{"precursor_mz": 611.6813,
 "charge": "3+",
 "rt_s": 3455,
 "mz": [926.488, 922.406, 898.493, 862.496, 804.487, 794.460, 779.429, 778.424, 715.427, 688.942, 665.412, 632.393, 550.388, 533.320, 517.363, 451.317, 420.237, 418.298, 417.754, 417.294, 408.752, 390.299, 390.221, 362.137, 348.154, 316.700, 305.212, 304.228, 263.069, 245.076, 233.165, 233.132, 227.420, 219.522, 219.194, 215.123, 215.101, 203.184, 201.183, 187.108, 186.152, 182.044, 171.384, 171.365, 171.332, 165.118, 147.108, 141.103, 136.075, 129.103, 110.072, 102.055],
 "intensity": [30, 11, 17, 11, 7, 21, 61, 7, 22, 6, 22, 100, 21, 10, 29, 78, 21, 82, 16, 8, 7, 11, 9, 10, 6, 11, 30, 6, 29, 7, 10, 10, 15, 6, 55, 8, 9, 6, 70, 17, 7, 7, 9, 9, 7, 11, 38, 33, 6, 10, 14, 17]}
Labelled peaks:
- y1, 451.317
- y2, 550.388
- y3, 665.412
- y4, 794.460
- b1, 418.298
- b2, 517.363
- b3, 632.393
- b4, 779.429
- b5, 926.488
- b4-CH4SO, 715.427
- b5-CH4SO, 862.496
- a1, 390.299
- int(ED), 245.076
- int(DM[+15.9949]), 263.069
- int(VDM[+15.9949]), 362.137
- Imm-E, 102.055
- tag ion, 305.212
Potential peptides: {"[+304.2054]-LVDM[+15.9949]FLEDVK[+304.2054]": 0.99}
Chemical formula: C69[13C]14H137N17[15N]2O24S | Calculated monoisotopic mass: 1832.0215 Da | Precursor error: +0.3 ppm | Cleavages seen: 9 of 9 | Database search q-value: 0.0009 | Protein: Serpin family A member 1 (SERPINA1, A0A452FJ07) | Location: 148-157 | Taxon: Capra hircus | Neutral mass: 1832.022 Da | Stretches of unproven order: none

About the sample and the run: Sample: Capra hircus. Conditions of this sample: strain: Anhui white goat; material: ovary; itraq mix: prepubertal and pubertal ovaries. Digestion protease: trypsin. Analysis was carried out on Q Exactive HF.